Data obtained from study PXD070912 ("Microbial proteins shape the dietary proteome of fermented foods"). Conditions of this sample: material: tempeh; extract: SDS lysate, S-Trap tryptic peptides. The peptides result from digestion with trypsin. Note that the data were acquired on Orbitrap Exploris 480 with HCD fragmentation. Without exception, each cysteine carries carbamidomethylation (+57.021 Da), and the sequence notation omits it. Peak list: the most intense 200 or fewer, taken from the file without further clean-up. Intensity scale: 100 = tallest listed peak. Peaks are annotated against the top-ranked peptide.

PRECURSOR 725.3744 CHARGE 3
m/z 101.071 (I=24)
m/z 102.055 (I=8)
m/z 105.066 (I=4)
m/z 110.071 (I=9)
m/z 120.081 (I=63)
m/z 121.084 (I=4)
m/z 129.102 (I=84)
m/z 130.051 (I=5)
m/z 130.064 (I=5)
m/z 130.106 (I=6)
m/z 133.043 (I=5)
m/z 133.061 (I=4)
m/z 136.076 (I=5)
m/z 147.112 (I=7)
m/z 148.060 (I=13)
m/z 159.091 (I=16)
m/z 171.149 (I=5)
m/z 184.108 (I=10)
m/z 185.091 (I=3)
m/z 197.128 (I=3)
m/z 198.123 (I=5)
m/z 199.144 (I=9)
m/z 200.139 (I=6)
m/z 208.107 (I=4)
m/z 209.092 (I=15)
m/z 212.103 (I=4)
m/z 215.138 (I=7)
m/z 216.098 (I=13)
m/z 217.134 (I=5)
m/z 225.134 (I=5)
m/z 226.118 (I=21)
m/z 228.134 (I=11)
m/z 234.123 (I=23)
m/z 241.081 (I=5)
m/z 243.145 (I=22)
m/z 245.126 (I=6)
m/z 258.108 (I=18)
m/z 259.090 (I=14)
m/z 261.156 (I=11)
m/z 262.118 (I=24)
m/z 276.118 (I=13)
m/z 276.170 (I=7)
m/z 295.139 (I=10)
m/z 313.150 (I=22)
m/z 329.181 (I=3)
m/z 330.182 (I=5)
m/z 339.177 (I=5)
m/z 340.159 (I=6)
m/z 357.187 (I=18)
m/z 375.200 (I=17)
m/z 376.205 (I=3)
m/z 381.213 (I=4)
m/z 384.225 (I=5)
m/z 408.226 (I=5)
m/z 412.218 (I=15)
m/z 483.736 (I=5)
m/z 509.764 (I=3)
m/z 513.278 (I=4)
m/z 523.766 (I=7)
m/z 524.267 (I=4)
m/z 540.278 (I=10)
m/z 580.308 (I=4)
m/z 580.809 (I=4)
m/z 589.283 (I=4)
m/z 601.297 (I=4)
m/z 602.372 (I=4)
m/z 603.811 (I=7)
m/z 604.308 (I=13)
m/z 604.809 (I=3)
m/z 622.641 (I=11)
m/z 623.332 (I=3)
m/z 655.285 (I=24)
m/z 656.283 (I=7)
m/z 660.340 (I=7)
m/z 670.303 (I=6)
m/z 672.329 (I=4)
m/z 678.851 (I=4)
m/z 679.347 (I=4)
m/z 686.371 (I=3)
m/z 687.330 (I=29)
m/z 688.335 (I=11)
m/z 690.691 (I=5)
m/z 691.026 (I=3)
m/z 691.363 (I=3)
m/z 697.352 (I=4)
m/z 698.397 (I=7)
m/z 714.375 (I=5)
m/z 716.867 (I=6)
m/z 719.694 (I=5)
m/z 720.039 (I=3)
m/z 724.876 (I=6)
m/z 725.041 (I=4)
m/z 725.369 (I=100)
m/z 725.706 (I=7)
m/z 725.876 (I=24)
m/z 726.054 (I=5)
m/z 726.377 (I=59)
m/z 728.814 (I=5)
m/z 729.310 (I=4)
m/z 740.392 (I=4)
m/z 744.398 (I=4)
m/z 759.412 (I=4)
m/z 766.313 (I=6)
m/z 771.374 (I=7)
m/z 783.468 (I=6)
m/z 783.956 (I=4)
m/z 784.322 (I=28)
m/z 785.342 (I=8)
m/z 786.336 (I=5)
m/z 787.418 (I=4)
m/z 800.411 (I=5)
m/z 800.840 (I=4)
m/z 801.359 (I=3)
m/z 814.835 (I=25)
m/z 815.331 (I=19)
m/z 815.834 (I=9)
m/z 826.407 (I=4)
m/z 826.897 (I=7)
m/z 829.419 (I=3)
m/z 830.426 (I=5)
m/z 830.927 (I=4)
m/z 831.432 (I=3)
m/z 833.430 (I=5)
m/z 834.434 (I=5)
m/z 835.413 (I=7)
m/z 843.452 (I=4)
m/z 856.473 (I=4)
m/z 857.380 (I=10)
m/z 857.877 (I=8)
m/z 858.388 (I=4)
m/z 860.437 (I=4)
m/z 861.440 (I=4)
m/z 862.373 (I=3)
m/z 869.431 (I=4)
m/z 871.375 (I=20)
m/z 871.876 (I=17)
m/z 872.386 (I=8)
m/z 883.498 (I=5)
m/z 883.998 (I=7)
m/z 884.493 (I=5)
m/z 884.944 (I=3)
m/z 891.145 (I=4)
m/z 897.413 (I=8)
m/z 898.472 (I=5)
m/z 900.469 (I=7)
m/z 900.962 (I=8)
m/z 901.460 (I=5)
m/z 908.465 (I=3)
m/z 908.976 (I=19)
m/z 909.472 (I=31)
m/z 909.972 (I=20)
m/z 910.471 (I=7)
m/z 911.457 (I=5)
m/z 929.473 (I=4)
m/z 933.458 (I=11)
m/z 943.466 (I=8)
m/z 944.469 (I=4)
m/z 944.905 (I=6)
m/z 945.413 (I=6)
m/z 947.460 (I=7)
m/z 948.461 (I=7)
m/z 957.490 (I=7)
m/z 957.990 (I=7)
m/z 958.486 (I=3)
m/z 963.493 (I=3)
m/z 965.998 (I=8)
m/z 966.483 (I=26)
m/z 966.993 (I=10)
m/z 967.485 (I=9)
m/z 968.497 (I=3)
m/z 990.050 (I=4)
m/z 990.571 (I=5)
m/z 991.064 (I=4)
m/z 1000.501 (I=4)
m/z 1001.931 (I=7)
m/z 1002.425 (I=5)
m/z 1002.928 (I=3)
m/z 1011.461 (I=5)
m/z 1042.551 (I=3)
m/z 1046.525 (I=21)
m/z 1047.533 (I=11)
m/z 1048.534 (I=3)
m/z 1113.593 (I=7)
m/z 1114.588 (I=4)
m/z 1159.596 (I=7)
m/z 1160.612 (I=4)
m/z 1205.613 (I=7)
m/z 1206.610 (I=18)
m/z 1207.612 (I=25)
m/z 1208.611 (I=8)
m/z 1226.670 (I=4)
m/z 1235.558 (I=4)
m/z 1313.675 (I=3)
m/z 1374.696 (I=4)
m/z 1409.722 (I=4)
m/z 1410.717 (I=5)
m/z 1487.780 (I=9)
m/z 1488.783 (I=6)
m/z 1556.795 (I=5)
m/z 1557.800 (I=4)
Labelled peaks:
* 725.37 = precursor+++
* 120.08 = immonium F
* 687.33 = y6
* 262.12 = b2
* 101.07 = immonium Q
* 234.12 = a2
* 313.15 = int. PSQ
* 1046.53 = b10
* 258.11 = y2-H2O
* 357.19 = b3-H2O
* 375.20 = b3
* 412.22 = int. PSQV
* 259.09 = y2-NH3
* 216.10 = int. AGS
* 276.12 = y2
* 148.06 = y1
* 688.34 = y6 isotope
* 1047.53 = b10 isotope
* 295.14 = int. PSQ-H2O
* 540.28 = int. PSQVQ
* 1487.78 = b14
* 102.06 = immonium E
* 947.46 = b9
* 1159.60 = b11
* 900.47 = b17++
* 523.77 = b10++
* 725.71 = precursor+++ isotope
* 948.46 = b9 isotope
* 670.30 = y6-NH3
* 1488.78 = b14 isotope
* 719.69 = precursor-NH3+++
* 911.46 = y8-NH3
* 800.41 = y7
* 130.05 = y1-H2O
* 524.27 = b10++ isotope
* 580.31 = b11++
* 121.08 = immonium F isotope
* 678.85 = b13-H2O++
* 1374.70 = b13
* 744.40 = b14++
* 580.81 = b11++ isotope
* 679.35 = b13-H2O++ isotope
* 329.18 = int. ISQ
* 376.21 = b3 isotope
* 1048.53 = b10 2nd isotope
Possible sequences:
1. NFLAGSKDNVISQIPSQVQE (confidence 99%)
Mods: none; Calculated monoisotopic mass: 2173.1015 Da; Precursor mass error: -0.1 ppm; Explained intensity: 33%; Backbone bonds with an ion: 10 of 19; Specificity: one end was not made by the enzyme; Order not fixed by the main ion series: N1-F2, A4-N9, S12-Q13, P15-Q17